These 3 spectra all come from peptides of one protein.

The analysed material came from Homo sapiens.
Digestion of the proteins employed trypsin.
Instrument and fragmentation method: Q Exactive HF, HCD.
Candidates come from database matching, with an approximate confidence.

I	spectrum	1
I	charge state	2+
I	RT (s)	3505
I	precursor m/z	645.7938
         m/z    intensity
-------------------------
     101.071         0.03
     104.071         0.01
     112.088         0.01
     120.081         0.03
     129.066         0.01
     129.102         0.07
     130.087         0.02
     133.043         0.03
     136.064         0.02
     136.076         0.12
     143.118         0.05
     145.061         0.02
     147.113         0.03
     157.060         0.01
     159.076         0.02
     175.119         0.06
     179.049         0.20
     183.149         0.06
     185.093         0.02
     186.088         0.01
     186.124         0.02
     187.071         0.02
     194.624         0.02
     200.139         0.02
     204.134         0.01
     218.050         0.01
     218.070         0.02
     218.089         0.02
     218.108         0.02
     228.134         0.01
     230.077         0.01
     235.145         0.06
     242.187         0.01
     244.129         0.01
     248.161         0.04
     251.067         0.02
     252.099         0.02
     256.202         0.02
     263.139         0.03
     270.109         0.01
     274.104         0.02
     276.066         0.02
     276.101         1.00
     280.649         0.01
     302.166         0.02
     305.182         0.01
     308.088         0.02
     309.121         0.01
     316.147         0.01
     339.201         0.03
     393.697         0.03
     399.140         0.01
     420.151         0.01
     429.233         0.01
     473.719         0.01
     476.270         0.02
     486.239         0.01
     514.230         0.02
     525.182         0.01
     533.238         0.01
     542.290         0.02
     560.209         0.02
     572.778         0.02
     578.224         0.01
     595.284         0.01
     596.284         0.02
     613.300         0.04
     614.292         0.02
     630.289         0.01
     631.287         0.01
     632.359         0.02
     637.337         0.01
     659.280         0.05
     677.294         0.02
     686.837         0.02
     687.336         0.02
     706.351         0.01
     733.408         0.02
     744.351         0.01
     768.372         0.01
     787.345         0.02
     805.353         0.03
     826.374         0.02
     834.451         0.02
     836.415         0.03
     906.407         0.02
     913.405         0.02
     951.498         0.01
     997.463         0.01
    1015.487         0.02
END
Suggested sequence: GSQM[+15.9949]GTVQPIPC[+57.0215]
Estimated probability: 99%
Also possible: none found
Fragment assignments: y1 179.049; y2 276.101; y4 486.239; y5 614.292; b2 145.061; b4 420.151; b6 578.224; b7 677.294; b8 805.353; b10 1015.487; b6-H2O 560.209; b7-H2O 659.280; b8-H2O 787.345; int GT 159.076; int VQ-CO 200.139; int VQ 228.134; int QPI 339.201; imm Q 101.071; imm C(cam) 133.043

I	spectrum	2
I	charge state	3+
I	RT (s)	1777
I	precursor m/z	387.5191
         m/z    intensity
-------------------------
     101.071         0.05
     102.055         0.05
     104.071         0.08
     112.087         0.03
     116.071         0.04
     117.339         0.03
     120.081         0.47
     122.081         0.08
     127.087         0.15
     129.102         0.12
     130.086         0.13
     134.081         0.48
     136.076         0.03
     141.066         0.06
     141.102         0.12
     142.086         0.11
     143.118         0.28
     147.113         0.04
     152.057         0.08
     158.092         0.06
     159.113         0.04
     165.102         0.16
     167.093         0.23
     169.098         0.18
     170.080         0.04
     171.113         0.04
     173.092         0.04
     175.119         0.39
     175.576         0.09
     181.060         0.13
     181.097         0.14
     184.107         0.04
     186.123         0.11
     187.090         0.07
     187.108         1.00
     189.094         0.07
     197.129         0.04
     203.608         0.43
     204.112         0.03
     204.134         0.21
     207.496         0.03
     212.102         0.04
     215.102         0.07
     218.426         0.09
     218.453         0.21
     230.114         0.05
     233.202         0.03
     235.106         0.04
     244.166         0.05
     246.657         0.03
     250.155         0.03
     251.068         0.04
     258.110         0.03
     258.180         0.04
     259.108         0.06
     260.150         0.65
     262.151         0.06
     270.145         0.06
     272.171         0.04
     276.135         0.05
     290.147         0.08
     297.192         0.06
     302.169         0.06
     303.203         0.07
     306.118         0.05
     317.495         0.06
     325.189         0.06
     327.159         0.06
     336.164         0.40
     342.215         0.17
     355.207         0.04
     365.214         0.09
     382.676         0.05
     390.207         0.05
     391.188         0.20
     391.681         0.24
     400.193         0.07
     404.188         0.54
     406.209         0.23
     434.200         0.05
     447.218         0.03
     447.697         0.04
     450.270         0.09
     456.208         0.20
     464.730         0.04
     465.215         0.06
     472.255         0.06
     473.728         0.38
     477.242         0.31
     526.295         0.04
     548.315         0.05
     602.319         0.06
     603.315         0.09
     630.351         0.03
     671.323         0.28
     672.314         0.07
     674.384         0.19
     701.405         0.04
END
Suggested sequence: DVFQH[+57.0215]SQSR
Estimated probability: 90%
Also possible: none found
Fragment assignments: y1 175.119; y2 262.151; y3 390.207; y4 477.242; y5 671.323; y5(2+) 336.164; y6(2+) 400.193; y7(2+) 473.728; b2 215.102; y1-NH3 158.092; y5-H2O(2+) 327.159; y6-H2O(2+) 391.188; y6-NH3(2+) 391.681; y7-NH3(2+) 465.215; a2 187.108; imm Q 101.071; imm R-NH3 112.087; imm F 120.081

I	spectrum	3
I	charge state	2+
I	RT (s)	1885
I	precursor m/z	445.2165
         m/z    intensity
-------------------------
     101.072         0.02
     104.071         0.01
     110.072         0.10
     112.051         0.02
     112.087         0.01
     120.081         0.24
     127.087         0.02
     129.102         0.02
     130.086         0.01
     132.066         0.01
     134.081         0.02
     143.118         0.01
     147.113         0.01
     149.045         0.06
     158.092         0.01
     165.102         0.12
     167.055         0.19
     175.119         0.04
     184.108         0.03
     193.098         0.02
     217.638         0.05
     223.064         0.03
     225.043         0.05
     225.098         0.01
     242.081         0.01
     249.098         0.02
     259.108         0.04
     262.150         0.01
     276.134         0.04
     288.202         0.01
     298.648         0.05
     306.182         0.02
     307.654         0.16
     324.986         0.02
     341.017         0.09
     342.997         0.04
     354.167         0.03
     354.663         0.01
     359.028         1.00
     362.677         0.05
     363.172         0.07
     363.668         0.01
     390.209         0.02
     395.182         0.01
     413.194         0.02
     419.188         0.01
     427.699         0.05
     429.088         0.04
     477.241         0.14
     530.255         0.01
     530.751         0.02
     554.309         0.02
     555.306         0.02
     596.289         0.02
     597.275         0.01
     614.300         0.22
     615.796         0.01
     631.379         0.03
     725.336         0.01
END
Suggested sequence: FQHSQSR
Estimated probability: 99%
Also possible: none found
Fragment assignments: y1 175.119; y2 262.150; y3 390.209; y4 477.241; y5 614.300; y5(2+) 307.654; b2 276.134; b3 413.194; y1-NH3 158.092; y5-H2O 596.289; y5-NH3 597.275; y5-H2O(2+) 298.648; y6-NH3 725.336; y6-H2O(2+) 362.677; y6-NH3(2+) 363.172; b2-NH3 259.108; b3-H2O 395.182; imm Q 101.072; imm H 110.072; imm R-NH3 112.087; imm F 120.081

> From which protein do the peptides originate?
Constitutive coactivator of PPAR-gamma-like protein 1 (FAM120A, Q9NZB2).

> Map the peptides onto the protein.
DVFQHSQSR (305-313), FQHSQSR (307-313), GSQMGTVQPIPC (520-531).

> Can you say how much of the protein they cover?
21 of its 1118 residues (2%).